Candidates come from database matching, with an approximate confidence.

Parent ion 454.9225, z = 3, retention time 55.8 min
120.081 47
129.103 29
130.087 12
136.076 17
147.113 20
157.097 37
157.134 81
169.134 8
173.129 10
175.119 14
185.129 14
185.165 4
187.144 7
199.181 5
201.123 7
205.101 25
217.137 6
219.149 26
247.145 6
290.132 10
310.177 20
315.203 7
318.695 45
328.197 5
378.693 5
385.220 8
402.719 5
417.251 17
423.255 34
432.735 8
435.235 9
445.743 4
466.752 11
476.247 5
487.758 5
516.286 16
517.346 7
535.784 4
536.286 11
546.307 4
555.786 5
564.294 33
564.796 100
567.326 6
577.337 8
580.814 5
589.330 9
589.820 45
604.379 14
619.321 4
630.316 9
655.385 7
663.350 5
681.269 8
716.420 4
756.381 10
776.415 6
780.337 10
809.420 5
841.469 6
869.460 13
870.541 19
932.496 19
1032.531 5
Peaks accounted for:
a2 157.134
immonium F 120.081
y9^2+ 589.820
y1-H2O 129.103
y1 147.113
y2 310.177
y7 932.496
immonium Y 136.076
y8^2+ 516.286
b2 185.129
y1-NH3 130.087
y7^2+ 466.752
y9-H2O^2+ 580.814
y5 716.420
Call: AIFVTDRHLYK (confident, 99%)
Calculated mass: 1361.7456 Da | Precursor error: +0.1 ppm | Intensity explained: 35% | Bond coverage: 6 of 10 | Source protein: Unconventional myosin-Id (MYO1D, O94832) | Location: 876-886 | Taxon: Homo sapiens

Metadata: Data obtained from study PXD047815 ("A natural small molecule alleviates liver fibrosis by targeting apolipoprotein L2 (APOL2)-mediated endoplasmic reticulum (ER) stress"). The sample was sourced from Homo sapiens. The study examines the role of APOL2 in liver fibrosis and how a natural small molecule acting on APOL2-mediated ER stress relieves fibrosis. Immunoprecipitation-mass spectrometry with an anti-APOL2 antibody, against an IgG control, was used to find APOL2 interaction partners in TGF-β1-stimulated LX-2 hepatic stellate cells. Conditions of this sample: strain: LX-2; material: cell lysate; treatment: TGF-β1. Proteins were subjected to digestion with trypsin. Spectra were recorded on Q Exactive using HCD fragmentation.